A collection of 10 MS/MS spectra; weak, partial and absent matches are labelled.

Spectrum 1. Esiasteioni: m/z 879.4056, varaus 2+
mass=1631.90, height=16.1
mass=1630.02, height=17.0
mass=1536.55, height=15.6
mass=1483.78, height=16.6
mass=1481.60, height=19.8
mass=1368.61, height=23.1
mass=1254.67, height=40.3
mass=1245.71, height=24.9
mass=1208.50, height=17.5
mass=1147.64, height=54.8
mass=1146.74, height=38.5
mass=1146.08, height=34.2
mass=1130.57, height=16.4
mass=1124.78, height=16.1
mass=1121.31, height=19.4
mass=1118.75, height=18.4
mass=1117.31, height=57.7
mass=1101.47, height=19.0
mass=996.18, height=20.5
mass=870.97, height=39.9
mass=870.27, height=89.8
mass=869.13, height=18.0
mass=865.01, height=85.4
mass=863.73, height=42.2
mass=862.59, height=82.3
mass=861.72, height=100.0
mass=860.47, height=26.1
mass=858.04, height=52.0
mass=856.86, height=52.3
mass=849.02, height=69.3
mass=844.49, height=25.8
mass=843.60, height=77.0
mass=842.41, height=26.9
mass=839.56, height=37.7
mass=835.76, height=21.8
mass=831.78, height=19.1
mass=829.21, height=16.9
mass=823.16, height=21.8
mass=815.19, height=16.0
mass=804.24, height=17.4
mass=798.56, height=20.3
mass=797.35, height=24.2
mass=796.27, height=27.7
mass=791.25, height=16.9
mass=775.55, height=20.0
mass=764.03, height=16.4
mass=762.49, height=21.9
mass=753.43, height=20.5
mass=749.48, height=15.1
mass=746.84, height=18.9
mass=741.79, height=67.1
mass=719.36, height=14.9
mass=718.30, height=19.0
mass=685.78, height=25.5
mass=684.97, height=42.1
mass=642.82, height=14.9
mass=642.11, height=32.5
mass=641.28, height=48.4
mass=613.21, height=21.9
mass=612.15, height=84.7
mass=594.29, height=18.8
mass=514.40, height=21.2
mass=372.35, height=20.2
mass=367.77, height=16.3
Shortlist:
1. LYINDYNLDSASYGK and a sodium ion in place of a proton (+21.982 Da), position not fixed by the fragments | probable
Protein: Beta-xylanase (M408DRAFT_249852, A0A0C3AWY7)
Explained peaks: 372.35 -> b3-H2O; 594.29 -> y6-H2O; 612.15 -> y6; 641.28 -> b5; 684.97 -> y12²⁺; 741.79 -> y13²⁺; 804.24 -> b6; 870.27 -> precursor-H2O²⁺; 1117.31 -> y10; 1254.67 -> y11; 1368.61 -> y12; 1481.60 -> y13; 1536.55 -> b13-H2O

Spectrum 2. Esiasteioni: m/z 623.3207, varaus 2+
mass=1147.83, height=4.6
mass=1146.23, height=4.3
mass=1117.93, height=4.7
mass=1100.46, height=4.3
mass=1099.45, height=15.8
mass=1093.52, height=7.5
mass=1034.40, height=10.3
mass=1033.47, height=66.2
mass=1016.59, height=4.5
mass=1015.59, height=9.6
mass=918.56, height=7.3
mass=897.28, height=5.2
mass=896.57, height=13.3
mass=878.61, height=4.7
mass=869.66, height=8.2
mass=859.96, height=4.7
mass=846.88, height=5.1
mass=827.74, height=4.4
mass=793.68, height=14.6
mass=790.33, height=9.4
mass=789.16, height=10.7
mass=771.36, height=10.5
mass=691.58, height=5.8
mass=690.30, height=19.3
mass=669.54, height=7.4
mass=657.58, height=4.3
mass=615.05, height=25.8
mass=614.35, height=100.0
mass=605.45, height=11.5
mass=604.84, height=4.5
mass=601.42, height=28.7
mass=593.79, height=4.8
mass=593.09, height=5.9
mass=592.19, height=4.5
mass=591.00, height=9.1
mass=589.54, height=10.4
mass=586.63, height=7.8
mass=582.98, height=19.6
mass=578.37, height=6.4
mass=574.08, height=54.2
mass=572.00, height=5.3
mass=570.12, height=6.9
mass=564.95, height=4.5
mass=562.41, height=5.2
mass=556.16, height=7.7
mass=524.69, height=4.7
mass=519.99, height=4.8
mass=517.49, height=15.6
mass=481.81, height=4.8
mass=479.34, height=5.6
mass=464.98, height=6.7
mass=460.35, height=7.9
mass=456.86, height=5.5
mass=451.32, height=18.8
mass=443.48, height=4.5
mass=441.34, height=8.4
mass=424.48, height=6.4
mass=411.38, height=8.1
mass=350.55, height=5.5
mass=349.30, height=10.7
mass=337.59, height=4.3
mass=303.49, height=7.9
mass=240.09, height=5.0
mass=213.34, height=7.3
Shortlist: unknown

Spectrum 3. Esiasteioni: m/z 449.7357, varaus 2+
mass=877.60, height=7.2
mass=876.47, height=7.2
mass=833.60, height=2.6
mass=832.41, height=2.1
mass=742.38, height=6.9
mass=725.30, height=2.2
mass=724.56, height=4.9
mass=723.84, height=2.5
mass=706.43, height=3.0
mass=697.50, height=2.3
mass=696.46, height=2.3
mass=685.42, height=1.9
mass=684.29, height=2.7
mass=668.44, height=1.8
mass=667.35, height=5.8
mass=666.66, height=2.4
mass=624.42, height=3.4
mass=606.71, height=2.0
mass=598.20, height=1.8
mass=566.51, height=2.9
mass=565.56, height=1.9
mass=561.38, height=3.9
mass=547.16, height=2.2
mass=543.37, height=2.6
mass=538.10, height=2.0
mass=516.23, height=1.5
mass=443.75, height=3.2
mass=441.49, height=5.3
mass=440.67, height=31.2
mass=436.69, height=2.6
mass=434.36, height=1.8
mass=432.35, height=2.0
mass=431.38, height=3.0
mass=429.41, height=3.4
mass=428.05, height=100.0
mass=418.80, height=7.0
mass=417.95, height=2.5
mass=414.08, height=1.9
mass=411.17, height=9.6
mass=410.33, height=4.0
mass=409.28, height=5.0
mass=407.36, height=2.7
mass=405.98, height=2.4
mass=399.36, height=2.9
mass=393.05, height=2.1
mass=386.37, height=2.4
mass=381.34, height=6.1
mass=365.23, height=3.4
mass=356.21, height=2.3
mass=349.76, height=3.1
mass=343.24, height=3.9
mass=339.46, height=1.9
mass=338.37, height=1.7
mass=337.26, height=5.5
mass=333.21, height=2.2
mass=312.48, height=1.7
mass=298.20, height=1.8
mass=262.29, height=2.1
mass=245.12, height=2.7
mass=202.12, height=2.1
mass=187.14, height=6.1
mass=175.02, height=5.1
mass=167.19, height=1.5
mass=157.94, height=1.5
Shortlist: unknown

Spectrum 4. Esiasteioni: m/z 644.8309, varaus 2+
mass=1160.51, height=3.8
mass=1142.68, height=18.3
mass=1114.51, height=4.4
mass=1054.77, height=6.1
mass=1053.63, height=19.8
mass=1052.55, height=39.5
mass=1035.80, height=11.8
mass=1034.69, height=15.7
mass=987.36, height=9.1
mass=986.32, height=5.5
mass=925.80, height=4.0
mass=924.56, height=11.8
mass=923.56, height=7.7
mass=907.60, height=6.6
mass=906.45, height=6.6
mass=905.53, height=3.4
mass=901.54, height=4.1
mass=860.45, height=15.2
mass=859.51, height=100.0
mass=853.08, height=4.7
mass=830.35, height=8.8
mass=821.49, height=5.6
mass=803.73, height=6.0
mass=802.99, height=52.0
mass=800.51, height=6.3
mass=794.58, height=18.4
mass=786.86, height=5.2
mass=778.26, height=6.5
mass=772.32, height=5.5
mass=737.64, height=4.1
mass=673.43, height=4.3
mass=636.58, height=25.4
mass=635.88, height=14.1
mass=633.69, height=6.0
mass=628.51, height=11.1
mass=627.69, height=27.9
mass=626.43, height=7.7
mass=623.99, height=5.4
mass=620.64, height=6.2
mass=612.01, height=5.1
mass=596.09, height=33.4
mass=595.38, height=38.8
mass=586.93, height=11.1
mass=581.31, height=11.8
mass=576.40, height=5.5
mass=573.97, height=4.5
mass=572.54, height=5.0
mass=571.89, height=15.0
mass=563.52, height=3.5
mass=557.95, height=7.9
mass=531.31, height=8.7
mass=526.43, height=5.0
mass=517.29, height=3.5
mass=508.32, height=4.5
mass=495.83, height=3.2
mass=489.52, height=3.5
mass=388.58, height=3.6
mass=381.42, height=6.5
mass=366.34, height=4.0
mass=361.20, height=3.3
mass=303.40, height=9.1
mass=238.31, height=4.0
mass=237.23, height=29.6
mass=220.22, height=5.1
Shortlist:
1. VHEEGILGEGVK plus a sodium ion in place of a proton (+21.982 Da), site not determined | probable
Protein: Peptidase S8/S53 domain-containing protein (M408DRAFT_65702, A0A0C2XPC3)
Explained peaks: 237.23 -> b2; 303.40 -> y3; 366.34 -> b3; 571.89 -> b11²⁺; 595.38 -> y11²⁺; 635.88 -> precursor-H2O²⁺; 737.64 -> y7; 794.58 -> y8; 905.53 -> y9-H2O; 923.56 -> y9; 1034.69 -> y10-H2O; 1035.80 -> y10-H2O M+1; 1052.55 -> y10; 1053.63 -> y10 M+1; 1142.68 -> b11

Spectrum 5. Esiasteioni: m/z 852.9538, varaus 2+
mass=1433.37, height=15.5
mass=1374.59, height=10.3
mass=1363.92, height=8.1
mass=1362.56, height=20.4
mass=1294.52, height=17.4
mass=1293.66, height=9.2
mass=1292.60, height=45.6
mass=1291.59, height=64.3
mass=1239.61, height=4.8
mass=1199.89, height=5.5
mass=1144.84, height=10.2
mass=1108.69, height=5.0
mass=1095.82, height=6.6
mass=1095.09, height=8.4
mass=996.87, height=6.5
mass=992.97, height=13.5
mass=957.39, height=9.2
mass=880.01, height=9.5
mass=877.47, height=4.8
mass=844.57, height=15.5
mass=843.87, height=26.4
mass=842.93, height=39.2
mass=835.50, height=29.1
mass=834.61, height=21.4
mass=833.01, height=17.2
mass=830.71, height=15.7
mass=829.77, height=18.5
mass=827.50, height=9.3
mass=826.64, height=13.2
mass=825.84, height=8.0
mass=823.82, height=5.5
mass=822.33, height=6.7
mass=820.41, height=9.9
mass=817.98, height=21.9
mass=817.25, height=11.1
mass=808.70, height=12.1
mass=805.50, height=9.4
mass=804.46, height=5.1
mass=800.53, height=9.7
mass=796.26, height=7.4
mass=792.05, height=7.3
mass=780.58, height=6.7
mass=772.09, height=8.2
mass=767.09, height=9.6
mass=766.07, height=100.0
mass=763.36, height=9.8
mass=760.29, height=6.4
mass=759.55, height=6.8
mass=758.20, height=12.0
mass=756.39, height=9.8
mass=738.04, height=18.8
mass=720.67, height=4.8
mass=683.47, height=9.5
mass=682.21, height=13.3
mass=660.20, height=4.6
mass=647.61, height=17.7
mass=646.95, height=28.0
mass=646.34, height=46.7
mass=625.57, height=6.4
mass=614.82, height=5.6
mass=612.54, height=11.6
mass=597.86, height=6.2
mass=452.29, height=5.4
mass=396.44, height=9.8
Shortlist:
1. SSPAAPSPVVEAPKPN[Deamidated]R | probable
Mods: deamidation on N16; Precursor mass error: +5.2 ppm; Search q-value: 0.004; Protein: Hyaluronan/mRNA-binding protein domain-containing protein (M408DRAFT_297738, A0A0C3APM0)
Explained peaks: 597.86 -> y11²⁺; 646.34 -> y12²⁺; 683.47 -> y6; 766.07 -> y15²⁺ or b16²⁺; 1291.59 -> y12; 1292.60 -> y12 M+1; 1362.56 -> y13

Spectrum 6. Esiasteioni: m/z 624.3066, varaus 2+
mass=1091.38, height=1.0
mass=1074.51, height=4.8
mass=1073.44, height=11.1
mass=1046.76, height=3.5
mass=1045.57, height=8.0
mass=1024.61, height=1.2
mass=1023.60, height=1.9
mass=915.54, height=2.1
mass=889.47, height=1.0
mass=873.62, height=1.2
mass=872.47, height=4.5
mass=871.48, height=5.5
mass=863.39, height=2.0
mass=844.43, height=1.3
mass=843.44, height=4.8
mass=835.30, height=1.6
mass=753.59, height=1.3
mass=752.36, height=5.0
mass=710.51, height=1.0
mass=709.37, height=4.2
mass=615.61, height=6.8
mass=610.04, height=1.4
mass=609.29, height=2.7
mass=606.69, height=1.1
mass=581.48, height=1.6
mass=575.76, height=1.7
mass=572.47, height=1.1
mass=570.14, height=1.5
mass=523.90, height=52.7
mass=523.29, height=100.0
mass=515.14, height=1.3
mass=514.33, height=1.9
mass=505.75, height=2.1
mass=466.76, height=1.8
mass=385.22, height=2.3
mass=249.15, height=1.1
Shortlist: none found

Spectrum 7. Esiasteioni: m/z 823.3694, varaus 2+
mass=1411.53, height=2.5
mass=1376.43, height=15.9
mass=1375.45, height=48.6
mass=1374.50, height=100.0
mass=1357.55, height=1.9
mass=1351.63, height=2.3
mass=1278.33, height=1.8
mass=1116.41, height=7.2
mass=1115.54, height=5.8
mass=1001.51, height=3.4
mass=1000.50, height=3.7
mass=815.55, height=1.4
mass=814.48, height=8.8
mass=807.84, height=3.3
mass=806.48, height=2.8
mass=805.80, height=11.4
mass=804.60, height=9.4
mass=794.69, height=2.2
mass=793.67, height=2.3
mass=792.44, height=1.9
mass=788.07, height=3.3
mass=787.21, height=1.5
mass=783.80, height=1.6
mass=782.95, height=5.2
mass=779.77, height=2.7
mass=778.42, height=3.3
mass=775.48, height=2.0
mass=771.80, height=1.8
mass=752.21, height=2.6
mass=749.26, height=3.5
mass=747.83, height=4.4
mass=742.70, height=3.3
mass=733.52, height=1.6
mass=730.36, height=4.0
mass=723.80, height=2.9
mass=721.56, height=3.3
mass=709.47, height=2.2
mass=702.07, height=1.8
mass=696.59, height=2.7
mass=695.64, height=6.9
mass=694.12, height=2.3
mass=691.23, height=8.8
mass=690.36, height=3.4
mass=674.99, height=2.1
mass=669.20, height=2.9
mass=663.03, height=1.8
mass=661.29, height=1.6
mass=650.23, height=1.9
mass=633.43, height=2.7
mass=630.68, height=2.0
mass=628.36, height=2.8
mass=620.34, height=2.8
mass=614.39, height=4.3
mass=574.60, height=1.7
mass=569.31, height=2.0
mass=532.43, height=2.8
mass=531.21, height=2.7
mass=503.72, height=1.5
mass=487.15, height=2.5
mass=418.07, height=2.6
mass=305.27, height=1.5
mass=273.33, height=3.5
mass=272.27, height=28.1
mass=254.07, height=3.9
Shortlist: unknown

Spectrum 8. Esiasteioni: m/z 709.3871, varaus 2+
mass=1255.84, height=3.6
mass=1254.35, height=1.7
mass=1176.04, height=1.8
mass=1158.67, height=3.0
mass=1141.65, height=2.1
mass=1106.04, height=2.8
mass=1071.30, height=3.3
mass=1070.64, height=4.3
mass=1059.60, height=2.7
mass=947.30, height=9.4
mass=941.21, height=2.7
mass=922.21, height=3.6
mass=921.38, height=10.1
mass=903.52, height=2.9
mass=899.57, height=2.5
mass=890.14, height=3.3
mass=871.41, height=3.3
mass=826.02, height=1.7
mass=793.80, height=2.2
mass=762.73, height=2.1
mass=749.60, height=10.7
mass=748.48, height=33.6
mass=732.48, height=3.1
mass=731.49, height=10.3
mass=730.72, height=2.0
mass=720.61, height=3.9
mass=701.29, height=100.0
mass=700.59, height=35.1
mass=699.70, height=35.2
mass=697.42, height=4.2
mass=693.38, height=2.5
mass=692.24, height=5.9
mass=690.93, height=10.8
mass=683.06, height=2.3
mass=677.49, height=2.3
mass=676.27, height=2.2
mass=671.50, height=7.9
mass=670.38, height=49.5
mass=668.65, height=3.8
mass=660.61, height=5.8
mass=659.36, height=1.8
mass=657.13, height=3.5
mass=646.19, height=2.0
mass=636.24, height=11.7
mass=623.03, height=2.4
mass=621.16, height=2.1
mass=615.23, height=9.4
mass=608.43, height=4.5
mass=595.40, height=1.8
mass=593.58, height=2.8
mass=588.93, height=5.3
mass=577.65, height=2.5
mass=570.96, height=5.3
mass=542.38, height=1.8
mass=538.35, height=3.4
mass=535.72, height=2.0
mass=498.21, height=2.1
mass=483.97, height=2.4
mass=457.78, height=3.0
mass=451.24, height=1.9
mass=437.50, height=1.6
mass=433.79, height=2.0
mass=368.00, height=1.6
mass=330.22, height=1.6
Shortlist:
1. QIAAIGGDPLEALK with a sodium ion in place of a proton (+21.982 Da); the site is not settled | unlikely
Explained peaks: 588.93 -> y12²⁺; 636.24 -> y13-H2O²⁺; 670.38 -> y6; 671.50 -> y6 M+1; 701.29 -> precursor-NH3²⁺; 731.49 -> b8-NH3; 732.48 -> b8-NH3 M+1; 748.48 -> b8; 749.60 -> b8 M+1; 903.52 -> y9-H2O; 921.38 -> y9; 922.21 -> y9 M+1; 1070.64 -> b11-NH3; 1141.65 -> b12-NH3

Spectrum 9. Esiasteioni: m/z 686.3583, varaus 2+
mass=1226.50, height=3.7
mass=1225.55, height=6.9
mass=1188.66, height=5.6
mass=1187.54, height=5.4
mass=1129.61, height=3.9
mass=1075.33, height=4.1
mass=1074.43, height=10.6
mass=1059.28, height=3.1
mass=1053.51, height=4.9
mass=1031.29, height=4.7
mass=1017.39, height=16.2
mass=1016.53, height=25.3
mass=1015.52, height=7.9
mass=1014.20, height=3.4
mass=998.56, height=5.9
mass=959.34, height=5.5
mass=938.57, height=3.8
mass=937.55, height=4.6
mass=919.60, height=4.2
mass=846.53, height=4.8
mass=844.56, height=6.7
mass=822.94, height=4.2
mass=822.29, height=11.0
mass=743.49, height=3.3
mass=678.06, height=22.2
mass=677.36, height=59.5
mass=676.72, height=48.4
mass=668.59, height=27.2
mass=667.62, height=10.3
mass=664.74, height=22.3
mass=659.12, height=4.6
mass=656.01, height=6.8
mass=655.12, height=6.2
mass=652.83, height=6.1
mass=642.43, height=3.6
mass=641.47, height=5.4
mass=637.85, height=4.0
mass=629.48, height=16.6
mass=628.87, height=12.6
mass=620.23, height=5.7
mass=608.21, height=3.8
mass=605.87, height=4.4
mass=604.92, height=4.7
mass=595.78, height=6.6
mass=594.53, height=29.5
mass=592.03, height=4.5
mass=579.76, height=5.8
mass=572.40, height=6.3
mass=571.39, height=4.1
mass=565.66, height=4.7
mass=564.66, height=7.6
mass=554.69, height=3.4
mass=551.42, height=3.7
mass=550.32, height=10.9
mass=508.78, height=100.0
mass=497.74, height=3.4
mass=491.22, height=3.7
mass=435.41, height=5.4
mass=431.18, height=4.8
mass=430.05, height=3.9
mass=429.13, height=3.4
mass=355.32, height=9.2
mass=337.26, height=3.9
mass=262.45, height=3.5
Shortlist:
1. AILDDTTTTVTAK and a sodium ion in place of a proton (+21.982 Da), position not fixed by the fragments | probable
Protein: Uncharacterized protein (M408DRAFT_331829, A0A0C2X4N8)
Explained peaks: 550.32 -> b5; 551.42 -> b5 M+1; 594.53 -> y11²⁺; 620.23 -> y6; 677.36 -> precursor-H2O²⁺; 822.29 -> y8; 937.55 -> y9; 1053.51 -> b10; 1074.43 -> y10; 1075.33 -> y10 M+1; 1187.54 -> y11; 1225.55 -> b12; 1226.50 -> b12 M+1

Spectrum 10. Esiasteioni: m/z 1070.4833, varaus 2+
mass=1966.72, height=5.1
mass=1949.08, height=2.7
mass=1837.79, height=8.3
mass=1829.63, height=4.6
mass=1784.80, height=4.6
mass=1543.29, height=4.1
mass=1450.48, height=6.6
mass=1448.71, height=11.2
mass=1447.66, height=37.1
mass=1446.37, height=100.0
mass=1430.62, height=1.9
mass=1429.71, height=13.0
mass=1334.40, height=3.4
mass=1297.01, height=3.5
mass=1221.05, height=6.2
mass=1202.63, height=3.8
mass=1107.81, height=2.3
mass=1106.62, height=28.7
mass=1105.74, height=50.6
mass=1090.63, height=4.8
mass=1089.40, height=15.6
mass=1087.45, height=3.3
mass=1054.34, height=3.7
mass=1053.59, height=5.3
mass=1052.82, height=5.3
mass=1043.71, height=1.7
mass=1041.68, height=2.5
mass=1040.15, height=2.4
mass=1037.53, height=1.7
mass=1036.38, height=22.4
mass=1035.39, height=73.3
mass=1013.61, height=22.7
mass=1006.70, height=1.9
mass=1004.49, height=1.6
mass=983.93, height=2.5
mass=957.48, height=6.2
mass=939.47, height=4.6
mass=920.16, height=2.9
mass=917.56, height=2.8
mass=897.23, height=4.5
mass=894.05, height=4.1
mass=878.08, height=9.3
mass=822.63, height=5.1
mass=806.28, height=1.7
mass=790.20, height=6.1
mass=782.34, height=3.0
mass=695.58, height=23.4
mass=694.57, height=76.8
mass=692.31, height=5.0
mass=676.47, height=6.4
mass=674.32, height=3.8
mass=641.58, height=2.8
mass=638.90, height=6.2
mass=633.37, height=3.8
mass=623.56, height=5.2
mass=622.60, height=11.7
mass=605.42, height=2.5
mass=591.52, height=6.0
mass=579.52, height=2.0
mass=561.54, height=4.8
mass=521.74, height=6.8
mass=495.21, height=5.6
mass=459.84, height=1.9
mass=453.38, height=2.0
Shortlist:
1. VLVTGSDPEDNGQNPQEYR with a sodium ion in place of a proton (+21.982 Da) (unlocalised) | possible
Explained peaks: 453.38 -> b5-NH3; 674.32 -> y5-H2O; 676.47 -> b7-H2O; 692.31 -> y5; 694.57 -> b7; 695.58 -> b7 M+1; 917.56 -> y7-NH3; 1035.39 -> b10; 1036.38 -> b10 M+1; 1087.45 -> y9-H2O; 1105.74 -> y9; 1106.62 -> y9 M+1; 1202.63 -> y10-H2O; 1429.71 -> y12-NH3; 1446.37 -> y12; 1784.80 -> b17-H2O; 1949.08 -> b18-NH3

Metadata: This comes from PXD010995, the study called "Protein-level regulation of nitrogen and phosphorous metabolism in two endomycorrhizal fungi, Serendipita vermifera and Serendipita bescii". Sample from Serendipita vermifera MAFF 305830. Digestion was done with trypsin. MS2 resolution: low (0.5 m/z tolerance).